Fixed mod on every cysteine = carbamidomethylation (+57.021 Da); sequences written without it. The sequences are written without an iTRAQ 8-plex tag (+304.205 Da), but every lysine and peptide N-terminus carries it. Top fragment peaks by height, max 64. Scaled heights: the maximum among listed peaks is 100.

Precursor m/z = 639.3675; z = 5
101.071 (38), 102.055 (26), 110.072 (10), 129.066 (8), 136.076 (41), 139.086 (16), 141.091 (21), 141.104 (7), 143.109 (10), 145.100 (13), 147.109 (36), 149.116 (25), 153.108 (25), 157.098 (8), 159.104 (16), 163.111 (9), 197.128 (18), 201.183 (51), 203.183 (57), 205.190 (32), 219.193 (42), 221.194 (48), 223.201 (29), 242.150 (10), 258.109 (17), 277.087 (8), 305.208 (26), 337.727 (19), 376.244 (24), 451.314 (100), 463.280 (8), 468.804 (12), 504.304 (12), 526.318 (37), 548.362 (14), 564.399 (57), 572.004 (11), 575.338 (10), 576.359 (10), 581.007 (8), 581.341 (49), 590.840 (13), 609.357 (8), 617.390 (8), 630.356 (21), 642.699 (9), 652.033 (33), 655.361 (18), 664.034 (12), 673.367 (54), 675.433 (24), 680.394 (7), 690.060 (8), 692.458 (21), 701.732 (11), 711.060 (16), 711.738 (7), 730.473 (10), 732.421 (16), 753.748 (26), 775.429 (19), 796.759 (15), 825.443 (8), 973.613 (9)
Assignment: AQKDEEKM(ox)EIQEIQLK (prob. 99%)
PTMs: oxidation on M8
Intensity explained: 42%
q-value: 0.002
Assigned peaks: imm(Q) at 101.071, imm(E) at 102.055, tag ion at 305.208, b1 at 376.244, y1 at 451.314, b3++ at 468.804, b2 at 504.304, b4++ at 526.318, y2 at 564.399, b7+++ at 581.341, b5++ at 590.840, b8+++ at 630.356, b6++ at 655.361, b9+++ at 673.367, y3-NH3 at 675.433, y3 at 692.458, b10+++ at 711.060, b11+++ at 753.748, b12+++ at 796.759

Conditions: The sample is from Capra hircus. Sample details: strain: Anhui white goat; material: ovary; itraq mix: prepubertal and pubertal ovaries. Proteins were subjected to digestion with trypsin. Which instrument? Q Exactive HF.